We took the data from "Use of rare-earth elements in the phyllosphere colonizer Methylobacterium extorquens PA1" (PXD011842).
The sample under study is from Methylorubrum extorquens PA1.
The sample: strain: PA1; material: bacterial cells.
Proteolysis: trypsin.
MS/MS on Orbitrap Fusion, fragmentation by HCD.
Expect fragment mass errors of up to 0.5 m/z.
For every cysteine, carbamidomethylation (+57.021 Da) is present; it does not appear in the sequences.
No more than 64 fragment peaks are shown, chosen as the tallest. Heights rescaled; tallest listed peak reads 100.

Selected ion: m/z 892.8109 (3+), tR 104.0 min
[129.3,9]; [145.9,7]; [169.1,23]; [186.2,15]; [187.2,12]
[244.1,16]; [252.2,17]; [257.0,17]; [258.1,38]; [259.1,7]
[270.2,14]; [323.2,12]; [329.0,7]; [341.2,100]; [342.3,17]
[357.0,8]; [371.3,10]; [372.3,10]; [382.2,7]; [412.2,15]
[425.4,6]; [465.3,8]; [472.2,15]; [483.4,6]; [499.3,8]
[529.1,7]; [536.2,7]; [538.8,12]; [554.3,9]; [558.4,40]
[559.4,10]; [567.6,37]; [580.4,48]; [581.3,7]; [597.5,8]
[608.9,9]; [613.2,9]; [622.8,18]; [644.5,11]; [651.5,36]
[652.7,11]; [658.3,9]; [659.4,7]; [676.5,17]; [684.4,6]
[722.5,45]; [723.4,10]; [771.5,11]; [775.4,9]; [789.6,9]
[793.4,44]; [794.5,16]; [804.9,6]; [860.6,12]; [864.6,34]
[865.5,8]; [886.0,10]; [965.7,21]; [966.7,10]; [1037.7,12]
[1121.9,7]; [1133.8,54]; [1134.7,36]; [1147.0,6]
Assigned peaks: y1-18 = 129.3, y2 = 244.1, b2 = 258.1, y3 = 341.2, b3 = 371.3, y4 = 412.2, y5-18 = 465.3, b4 = 472.2, y5 = 483.4, b5 = 529.1, y13^2+ = 567.6, y6 = 580.4, y6 M+1 = 581.3, b13^2+ = 644.5, y7 = 651.5, y7 M+1 = 652.7, b6-18 = 658.3, b6 = 676.5, y8 = 722.5, y8 M+1 = 723.4, b7-18 = 771.5, y9-18 = 775.4, b7 = 789.6, y9 = 793.4, y9 M+1 = 794.5, b8 = 860.6, y10 = 864.6, y10 M+1 = 865.5, y11 = 965.7, y11 M+1 = 966.7, y13 = 1133.8, y13 M+1 = 1134.7
Interpretation: AWLTGFLAGLDAAAGQPATAAAAPAAPPK (confidence 99%)
Calculated monoisotopic mass: 2675.4071 Da | Mass error: +1.4 ppm | Share of listed intensity explained: 67% | Cleavages seen: 19 of 28 | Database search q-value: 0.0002